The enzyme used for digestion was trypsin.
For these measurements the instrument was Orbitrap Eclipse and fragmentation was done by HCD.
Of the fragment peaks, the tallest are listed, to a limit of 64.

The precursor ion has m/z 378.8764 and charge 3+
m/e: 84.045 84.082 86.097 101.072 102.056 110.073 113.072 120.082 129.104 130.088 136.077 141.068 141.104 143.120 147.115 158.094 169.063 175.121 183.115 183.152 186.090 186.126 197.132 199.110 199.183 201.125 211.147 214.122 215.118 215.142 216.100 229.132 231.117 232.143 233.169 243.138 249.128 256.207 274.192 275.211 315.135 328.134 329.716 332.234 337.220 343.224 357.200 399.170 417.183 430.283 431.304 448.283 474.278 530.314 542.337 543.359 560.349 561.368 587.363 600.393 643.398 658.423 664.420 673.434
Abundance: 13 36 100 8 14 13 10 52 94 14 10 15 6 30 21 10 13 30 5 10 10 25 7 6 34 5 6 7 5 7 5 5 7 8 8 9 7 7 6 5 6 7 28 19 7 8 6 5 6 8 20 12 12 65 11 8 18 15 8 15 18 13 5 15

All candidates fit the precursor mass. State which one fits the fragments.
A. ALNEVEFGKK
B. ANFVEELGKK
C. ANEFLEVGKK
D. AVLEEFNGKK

The answer is ANEFLEVGKK, option C. b and y ions with a match: 3 for A, 4 for B, 9 for C and 3 for D.

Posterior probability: 0.99
Peak identities:
84.045  E-H2O immonium
84.082  K-NH3 immonium
86.097  L/I immonium
102.056  E immonium
120.082  F immonium
129.104  y1-H2O+
130.088  y1-NH3+
147.115  y1+
158.094  a2+
169.063  b2-NH3+
186.090  b2+
275.211  y2+
315.135  b3+
332.234  y3+
337.220  y6++
431.304  y4+
542.337  y5-H2O+
560.349  y5+
673.434  y6+